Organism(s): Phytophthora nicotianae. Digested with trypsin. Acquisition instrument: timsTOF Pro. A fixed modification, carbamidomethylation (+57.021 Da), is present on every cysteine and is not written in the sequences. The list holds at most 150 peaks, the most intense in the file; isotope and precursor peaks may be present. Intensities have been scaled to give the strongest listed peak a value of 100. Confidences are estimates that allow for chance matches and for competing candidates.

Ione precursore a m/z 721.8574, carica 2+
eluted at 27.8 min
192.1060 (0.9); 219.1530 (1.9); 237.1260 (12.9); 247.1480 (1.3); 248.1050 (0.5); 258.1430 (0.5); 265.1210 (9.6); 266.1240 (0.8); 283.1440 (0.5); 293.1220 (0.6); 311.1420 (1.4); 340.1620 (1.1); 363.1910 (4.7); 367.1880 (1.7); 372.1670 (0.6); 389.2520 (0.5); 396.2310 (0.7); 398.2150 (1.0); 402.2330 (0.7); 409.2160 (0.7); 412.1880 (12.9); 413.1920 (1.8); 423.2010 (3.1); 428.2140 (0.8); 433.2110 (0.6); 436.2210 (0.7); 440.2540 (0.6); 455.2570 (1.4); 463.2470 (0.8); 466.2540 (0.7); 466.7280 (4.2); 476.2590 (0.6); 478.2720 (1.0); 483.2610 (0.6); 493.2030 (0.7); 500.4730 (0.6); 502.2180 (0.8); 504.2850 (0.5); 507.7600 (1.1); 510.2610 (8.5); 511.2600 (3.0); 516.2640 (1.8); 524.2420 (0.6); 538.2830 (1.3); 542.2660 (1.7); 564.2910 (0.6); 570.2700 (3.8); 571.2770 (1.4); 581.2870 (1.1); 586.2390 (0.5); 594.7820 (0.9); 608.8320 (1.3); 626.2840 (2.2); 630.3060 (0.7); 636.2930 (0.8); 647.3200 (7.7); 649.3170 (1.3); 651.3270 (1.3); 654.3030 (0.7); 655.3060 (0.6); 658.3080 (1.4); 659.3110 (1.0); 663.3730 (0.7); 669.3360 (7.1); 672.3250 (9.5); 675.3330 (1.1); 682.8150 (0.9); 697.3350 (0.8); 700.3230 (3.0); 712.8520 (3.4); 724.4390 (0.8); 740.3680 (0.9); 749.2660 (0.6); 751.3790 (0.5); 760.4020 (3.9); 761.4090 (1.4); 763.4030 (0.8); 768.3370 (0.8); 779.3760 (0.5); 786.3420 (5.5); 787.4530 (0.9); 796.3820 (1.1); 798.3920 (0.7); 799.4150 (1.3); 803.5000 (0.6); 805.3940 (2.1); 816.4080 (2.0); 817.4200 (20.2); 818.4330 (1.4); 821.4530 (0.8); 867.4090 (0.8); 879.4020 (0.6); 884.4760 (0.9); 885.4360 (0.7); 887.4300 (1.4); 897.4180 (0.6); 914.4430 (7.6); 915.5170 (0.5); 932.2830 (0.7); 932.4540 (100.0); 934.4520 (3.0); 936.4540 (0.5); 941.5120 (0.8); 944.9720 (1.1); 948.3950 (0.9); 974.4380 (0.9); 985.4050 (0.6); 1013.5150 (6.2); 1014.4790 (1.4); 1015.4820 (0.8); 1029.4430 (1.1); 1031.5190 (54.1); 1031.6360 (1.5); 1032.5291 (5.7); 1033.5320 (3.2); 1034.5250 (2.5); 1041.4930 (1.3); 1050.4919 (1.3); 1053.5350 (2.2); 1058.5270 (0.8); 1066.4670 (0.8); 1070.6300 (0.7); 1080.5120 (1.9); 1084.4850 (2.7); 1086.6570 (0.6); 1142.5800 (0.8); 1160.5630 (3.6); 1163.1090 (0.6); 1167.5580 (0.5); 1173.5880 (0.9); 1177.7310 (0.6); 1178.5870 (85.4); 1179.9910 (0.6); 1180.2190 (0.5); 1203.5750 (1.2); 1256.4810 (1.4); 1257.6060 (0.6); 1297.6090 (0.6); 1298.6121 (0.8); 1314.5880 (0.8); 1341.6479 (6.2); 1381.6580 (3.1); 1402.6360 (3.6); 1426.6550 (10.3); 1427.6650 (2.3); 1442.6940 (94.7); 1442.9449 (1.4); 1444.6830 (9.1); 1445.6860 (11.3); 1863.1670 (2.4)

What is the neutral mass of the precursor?
Evaluating 2 × (m/z − 1.00728) gives 1441.700 Da.

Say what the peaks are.
y8 932.4540, prec 1442.6940, y10 1178.5870, y9 1031.5190, y7 817.4200, a2 237.1260, b3 412.1880, b2 265.1210, y4 510.2610, y5 647.3200, y8-H2O 914.4430, y9-H2O 1013.5150, y11 1341.6479, y9 13C 1032.5291, y3 363.1910, y8^2 466.7280, y6 760.4020, y10-H2O 1160.5630, prec-H2O^2 712.8520, y9 13C2 1033.5320, int DGLH 423.2010, y4 13C 511.2600, b5 626.2840, b9 1080.5120, y9^2 516.2640, b3 13C 413.1920, y6 13C 761.4090, y9-NH3 1014.4790, int YF 311.1420, y7-H2O 799.4150, b7 796.3820, y10-NH3^2 581.2870, b2 13C 266.1240, y9-NH3 13C 1015.4820, y7^2 409.2160, int HFS 372.1670, int YF-CO 283.1440, b10 1167.5580, y2-H2O 258.1430

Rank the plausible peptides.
{"TYFVDGLHFSEK": "very high, 99%"}

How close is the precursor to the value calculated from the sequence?
Compared with the calculated m/z (721.8512), the error amounts to +8.6 ppm.